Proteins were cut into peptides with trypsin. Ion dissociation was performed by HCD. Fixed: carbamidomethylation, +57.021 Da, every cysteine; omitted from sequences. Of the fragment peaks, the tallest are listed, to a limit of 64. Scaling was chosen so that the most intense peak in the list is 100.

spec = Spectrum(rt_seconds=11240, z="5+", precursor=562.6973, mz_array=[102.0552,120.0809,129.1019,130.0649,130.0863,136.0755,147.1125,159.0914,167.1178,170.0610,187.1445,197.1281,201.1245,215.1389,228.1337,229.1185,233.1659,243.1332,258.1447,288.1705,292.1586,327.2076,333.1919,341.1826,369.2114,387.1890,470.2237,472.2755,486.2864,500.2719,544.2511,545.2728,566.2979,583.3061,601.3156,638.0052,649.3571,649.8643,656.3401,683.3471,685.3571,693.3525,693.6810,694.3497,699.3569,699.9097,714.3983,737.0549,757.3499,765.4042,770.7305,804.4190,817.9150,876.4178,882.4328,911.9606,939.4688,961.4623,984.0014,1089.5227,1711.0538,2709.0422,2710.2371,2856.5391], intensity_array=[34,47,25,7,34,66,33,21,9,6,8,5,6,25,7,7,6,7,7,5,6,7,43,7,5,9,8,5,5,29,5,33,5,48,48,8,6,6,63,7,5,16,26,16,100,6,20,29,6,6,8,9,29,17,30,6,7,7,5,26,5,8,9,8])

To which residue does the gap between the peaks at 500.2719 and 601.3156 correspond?
The gap comes to 101.0437. The residue that fits is threonine (T), residue mass 101.0477.

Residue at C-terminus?
K, lysine.

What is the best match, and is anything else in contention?
#1 KEELTLEGIRQFYINVEREEWK | confident, 99%

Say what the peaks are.
y1 +K 147.11, y2 +W 333.19, y6 876.42, y8 +NV 1089.52, y8^2 545.27, y10^2 +YI 683.35, y15^2 984.00, y15^3 656.34, y16^3 +E 699.36, y17^3 +L 737.05, y18^3 +T 770.73, b2 +KE 258.14, b3 +E 387.19, b4 +L 500.27, b5 +T 601.32, b6 +L 714.40, b11^2 649.36, b13^2 +FY 804.42, y1-H2O 129.10, y1-NH3 130.09, b5-H2O 583.31, b5-H2O^2 292.16, a4 472.28, internal-LT-CO 187.14, internal-LT-H2O 197.13, internal-VE-CO 201.12, internal-LT 215.14, internal-IN 228.13, internal-VE 229.12, internal-EL 243.13, imm. E 102.06, imm. F 120.08, imm. Y 136.08, imm. W 159.09, b11^2 isotope 649.86

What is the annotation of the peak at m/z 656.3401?
The peak at m/z 656.3401 belongs to y15^3, i.e. the last 15 residues (GIRQFYINVEREEWK), charge 3+.